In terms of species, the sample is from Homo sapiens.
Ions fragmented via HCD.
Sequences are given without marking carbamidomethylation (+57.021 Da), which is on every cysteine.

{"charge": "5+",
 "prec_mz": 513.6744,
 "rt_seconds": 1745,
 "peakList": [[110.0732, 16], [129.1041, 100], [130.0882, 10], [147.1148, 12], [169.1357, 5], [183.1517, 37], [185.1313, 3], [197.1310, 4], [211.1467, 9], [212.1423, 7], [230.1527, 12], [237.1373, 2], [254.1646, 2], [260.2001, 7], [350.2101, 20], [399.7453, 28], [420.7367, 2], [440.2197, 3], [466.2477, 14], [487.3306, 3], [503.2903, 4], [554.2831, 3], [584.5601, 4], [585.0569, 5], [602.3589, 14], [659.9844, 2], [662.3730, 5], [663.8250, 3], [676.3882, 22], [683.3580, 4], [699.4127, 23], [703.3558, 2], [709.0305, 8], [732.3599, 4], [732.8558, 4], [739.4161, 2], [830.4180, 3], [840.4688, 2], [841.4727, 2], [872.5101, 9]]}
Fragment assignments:
- y1+ +K, 147.1148
- y2+ +L, 260.2001
- y4+ +QV, 487.3306
- y5+ +D, 602.3589
- y6+ +H, 739.4161
- y7+ +T, 840.4688
- y7++, 420.7367
- y11++, 663.8250
- y12++ +H, 732.3599
- y14++ +PV, 830.4180
- y18+++, 709.0305
- b2+ +TK, 230.1527
- y1-H2O+, 129.1041
- y1-NH3+, 130.0882
- b2-H2O+, 212.1423
- internal PRPD, 466.2477
- internal PRPDPV, 662.3730
- internal PIPRPD, 676.3882
- immonium H, 110.0732
- y12++ isotope, 732.8558
- y7+ isotope, 841.4727
Call: TKPIPRPDPVHNNEETHDQVLK
ID confidence: confident
Alternative assignments: -
Modifications: none | Formula: C111H178N34O36 | Precursor error: +8.3 ppm | Explained intensity: 60% | Backbone bonds with an ion: 11 of 21 | Organism: Homo sapiens | Neutral mass: 2563.336 Da | Stretches of unproven order: T1-K2, P3-I4, P5-D8, P9-V10, N12-E15, Q19-V20